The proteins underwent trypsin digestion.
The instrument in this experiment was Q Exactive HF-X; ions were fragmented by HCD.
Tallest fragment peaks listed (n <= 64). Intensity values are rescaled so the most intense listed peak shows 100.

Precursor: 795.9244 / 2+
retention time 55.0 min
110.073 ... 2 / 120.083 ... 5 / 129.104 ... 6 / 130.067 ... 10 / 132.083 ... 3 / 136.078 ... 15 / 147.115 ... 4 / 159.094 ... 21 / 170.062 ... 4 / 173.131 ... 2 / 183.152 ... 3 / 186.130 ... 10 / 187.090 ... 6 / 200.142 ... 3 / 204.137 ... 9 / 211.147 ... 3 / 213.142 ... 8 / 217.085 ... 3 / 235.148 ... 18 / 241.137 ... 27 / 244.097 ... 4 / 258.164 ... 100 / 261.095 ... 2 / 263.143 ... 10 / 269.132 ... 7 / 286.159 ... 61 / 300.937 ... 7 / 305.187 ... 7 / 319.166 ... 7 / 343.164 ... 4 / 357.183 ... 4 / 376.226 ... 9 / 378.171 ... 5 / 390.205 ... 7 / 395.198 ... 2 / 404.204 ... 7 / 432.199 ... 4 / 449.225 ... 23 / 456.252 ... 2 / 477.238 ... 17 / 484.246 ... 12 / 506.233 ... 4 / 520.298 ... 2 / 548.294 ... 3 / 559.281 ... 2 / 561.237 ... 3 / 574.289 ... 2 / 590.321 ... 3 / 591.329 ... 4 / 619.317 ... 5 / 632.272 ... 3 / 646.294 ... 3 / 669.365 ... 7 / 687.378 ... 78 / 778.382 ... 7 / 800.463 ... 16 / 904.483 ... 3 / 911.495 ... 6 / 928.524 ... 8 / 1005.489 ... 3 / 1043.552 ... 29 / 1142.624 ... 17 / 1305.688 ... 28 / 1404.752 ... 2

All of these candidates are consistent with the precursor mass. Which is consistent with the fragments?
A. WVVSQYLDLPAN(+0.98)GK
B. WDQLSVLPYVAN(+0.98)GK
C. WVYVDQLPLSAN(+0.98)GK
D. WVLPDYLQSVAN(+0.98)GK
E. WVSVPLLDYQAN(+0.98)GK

The answer is C. Ion types: b and y; matched: 7 for A, 5 for B, 16 for C, 7 for D and 7 for E.

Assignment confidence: firm, 99%
Fragment ions:
147.115 y(1)+
204.137 y(2)+
319.166 y(3)+
390.205 y(4)+
477.238 y(5)+
590.321 y(6)+
687.378 y(7)+
800.463 y(8)+
928.524 y(9)+
1043.552 y(10)+
1142.624 y(11)+
1305.688 y(12)+
1404.752 y(13)+
286.159 b(2)+
449.225 b(3)+
548.294 b(4)+
129.104 y(1)-H2O+
669.365 y(7)-H2O+
911.495 y(9)-NH3+
456.252 y(9)-NH3++
258.164 a(2)+
520.298 a(4)+
183.152 int(LP-CO)
211.147 int(LP)
235.148 int(VY-CO)
244.097 int(DQ)
263.143 int(VY)
343.164 int(VDQ)
357.183 int(DQL)
378.171 int(YVD)
484.246 int(PLSAN(+0.98))
506.233 int(YVDQ)
136.078 immonium Y
159.094 immonium W